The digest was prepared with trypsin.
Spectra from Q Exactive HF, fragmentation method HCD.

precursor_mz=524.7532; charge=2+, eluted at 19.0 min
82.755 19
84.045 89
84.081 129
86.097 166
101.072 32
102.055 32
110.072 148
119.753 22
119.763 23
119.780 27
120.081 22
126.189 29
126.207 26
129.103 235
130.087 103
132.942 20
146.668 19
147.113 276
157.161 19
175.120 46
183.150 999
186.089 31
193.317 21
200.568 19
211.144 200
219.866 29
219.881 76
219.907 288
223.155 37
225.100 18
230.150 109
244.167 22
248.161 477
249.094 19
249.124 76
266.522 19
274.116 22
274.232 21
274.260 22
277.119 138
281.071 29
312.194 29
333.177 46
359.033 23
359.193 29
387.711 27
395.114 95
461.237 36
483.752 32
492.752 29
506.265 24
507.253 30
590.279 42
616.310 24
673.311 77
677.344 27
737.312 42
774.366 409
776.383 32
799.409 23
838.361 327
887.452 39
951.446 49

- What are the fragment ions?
  84.05 [imm E-H2O], 84.08 [imm K-NH3], 86.10 [imm L/I], 101.07 [imm Q], 102.06 [imm E], 129.10 [y1-H2O], 130.09 [y1-NH3], 147.11 [y1], 183.15 [a2], 186.09 [internal-QG], 211.14 [b2], 312.19 [b3], 333.18 [y3], 461.24 [y4], 492.75 [p-CH4SO++], 590.28 [y5], 673.31 [y6-CH4SO], 737.31 [y6], 774.37 [y7-CH4SO], 838.36 [y7], 887.45 [y8-CH4SO], 951.45 [y8]

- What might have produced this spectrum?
  PITM[+15.9949]EQGEK
Est. probability: 0.99

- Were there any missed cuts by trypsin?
  No missed cleavages.